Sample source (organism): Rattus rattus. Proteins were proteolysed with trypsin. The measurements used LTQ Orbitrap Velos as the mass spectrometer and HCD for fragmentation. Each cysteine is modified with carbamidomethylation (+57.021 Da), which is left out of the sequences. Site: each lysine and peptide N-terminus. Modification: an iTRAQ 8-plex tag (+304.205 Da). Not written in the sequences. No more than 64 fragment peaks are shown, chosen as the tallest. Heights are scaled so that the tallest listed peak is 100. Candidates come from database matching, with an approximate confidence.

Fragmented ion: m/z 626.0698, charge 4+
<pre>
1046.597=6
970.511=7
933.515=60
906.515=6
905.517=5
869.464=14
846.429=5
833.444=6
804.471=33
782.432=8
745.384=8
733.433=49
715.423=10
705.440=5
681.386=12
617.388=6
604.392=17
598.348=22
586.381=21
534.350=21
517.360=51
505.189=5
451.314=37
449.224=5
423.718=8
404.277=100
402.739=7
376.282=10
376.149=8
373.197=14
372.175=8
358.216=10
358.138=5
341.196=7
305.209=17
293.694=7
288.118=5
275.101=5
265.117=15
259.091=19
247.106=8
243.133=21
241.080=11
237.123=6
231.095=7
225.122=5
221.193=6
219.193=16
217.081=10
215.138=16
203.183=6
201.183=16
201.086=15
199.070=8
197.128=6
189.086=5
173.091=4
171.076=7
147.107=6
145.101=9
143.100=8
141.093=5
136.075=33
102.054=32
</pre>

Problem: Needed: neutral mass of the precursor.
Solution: 2500.250 Da, calculated as (m/z − 1.00728) × 4.

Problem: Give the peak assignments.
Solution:
102.054: E immonium
136.075: Y immonium
171.076: internal TS-H2O
173.091: internal EA-CO
189.086: internal TS
199.070: internal SE-H2O
201.086: internal EA
215.138: internal EL-CO
217.081: internal SE
225.122: internal EL-H2O
231.095: internal EE-CO
237.123: internal YT-CO
241.080: internal EE-H2O
243.133: internal EL
247.106: internal YT-H2O
259.091: internal EE
265.117: internal YT
288.118: internal SEA
305.209: cleaved tag
341.196: y3-CH4SO++
372.175: internal ELE
373.197: y3++
376.282: a1
404.277: b1
423.718: y4++
451.314: y1
517.360: b2
534.350: y2-CH4SO
586.381: b3-H2O
598.348: y2
604.392: b3
681.386: y3-CH4SO
705.440: a4
715.423: b4-H2O
733.433: b4
745.384: y3
782.432: y4-CH4SO
804.471: b5
846.429: y4
869.464: y5-CH4SO
905.517: a6
906.515: a6 isotope
933.515: b6
970.511: y6-CH4SO
1046.597: b7

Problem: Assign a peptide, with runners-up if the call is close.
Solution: VISEAELEEYTSTM[Oxidation]M[Oxidation]K
Estimated confidence: 99%

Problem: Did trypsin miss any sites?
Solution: Zero.

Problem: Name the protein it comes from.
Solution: Secretagogin (Scgn, F1LN07, Rattus norvegicus), residues 144 to 159.

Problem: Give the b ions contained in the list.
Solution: b1, b2, b3, b4, b5, b6 and b7.